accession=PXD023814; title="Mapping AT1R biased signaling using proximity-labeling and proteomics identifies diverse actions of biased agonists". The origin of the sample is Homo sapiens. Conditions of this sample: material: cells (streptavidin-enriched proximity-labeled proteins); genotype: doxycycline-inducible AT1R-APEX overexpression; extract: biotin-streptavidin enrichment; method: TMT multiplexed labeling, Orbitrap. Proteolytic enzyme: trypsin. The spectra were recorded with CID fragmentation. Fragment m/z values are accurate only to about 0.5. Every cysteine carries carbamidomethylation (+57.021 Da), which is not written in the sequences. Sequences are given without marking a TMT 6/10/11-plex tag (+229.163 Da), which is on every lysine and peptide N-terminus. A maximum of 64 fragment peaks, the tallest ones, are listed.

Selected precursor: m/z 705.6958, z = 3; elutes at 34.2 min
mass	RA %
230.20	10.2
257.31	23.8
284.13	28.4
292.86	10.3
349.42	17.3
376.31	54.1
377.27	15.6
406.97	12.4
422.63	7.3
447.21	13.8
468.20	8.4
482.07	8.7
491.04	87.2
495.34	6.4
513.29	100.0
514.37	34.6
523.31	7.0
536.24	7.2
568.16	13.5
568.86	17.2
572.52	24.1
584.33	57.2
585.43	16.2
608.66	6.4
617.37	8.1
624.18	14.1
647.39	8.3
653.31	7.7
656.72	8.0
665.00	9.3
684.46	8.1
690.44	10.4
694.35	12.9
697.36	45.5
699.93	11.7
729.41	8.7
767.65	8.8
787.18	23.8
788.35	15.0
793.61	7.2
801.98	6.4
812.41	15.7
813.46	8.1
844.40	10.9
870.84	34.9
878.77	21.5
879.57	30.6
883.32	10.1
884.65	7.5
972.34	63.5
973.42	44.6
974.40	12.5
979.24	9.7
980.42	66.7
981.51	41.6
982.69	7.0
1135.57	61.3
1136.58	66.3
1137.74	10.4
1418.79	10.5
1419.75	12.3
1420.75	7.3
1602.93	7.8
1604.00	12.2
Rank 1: FCSYGQYPADLAHK
Match confidence: 0.99
Formula: C91[13C]8H145N21[15N]2O26S
Precursor error: -0.2 ppm
Matched intensity: 70%
Identified fragments: 257.31 = y2^2, 292.86 = y3^2, 349.42 = y4^2, 376.31 = y1, 406.97 = y5^2, 422.63 = b5^2, 491.04 = y7^2, 495.34 = y2-H2O, 513.29 = y2, 514.37 = y2 isotope, 568.16 = b7^2, 572.52 = y8^2, 584.33 = y3, 585.43 = y3 isotope, 624.18 = b3, 665.00 = y10^2, 697.36 = y4, 699.93 = prec-H2O^3, 787.18 = b4, 788.35 = b4 isotope, 801.98 = b12^2, 812.41 = y5, 813.46 = y5 isotope, 844.40 = b5, 870.84 = b13^2, 883.32 = y6, 972.34 = b6, 973.42 = b6 isotope, 980.42 = y7, 981.51 = y7 isotope, 1135.57 = b7, 1418.79 = b10, 1602.93 = b12